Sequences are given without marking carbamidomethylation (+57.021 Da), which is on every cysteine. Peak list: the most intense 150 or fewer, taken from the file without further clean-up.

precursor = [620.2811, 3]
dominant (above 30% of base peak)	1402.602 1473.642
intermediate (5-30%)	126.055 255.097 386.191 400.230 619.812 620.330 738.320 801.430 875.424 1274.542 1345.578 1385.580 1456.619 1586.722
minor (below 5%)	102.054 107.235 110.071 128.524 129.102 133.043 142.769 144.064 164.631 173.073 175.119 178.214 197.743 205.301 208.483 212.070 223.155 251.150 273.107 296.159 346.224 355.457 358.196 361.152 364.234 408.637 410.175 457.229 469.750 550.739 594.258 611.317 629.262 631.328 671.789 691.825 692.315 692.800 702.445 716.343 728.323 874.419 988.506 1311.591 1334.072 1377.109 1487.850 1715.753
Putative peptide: (ac)-TELAGASSSCCHRPAGR
Confidence: 99%
PTMs: acetylation on the N-terminus | Elemental formula: C72H119N27O27S2 | Calculated monoisotopic mass: 1857.8210 Da | Precursor mass error: +0.2 ppm | Share of listed intensity explained: 75% | Cleavages seen: 10 of 16 | Precursor neutral mass: 1857.821 Da | Order taken from the database: S9-R13, P14-G16
Assignments: 102.05 = imm(E), 110.07 = imm(H), 133.04 = imm(C(cam)), 144.06 = b1, 175.12 = y1, 255.10 = b2-H2O, 273.11 = b2, 358.20 = a3, 386.19 = b3, 400.23 = y4, 457.23 = b4, 550.74 = y9²⁺, 594.26 = y10²⁺, 629.26 = y11-NH3²⁺, 692.80 = y13-H2O²⁺, 728.32 = y14-H2O²⁺, 1274.54 = y11, 1345.58 = y12, 1385.58 = y13-NH3, 1402.60 = y13, 1456.62 = y14-NH3, 1473.64 = y14, 1586.72 = y15, 1715.75 = y16

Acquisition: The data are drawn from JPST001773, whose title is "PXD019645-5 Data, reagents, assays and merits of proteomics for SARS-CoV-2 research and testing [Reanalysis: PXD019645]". Digest: trypsin. For these measurements the instrument was Orbitrap Fusion Lumos.